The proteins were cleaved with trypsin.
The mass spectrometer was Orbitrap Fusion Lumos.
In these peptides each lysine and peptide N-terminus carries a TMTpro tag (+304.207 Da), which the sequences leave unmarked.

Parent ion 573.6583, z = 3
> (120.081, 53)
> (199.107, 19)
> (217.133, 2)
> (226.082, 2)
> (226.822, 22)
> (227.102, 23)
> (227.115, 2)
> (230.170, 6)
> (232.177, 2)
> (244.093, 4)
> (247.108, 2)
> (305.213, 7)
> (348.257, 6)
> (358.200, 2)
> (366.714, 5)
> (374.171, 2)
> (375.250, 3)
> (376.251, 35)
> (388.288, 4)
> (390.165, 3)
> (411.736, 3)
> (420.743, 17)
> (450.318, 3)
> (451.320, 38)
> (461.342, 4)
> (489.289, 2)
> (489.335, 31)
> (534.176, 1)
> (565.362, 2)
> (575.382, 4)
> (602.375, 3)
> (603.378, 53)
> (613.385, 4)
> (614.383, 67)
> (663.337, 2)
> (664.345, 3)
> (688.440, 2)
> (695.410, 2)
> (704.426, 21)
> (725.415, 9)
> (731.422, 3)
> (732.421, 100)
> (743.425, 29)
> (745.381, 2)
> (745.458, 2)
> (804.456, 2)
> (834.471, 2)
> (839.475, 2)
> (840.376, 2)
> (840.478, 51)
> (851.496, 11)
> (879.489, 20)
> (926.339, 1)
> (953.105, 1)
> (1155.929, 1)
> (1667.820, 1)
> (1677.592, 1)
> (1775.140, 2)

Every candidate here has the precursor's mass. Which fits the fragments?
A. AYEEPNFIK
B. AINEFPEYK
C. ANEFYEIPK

AINEFPEYK (B).

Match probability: 99%
Ions assigned: 732.421: b4+; 614.383: y2+; 120.081: immonium F; 603.378: b3+; 840.478: y4+; 451.320: y1+; 376.251: b1+; 489.335: b2+; 743.425: y3+; 227.102: int PE; 704.426: a4+; 879.489: b5+; 199.107: int PE-CO; 420.743: y4++; 851.496: a5+; 725.415: y3-H2O+; 305.213: cleaved tag; 348.257: a1+; 461.342: a2+; 575.382: a3+; 244.093: int NE; 411.736: y4-H2O++; 390.165: int PEY; 226.082: int NE-H2O; 374.171: int EFP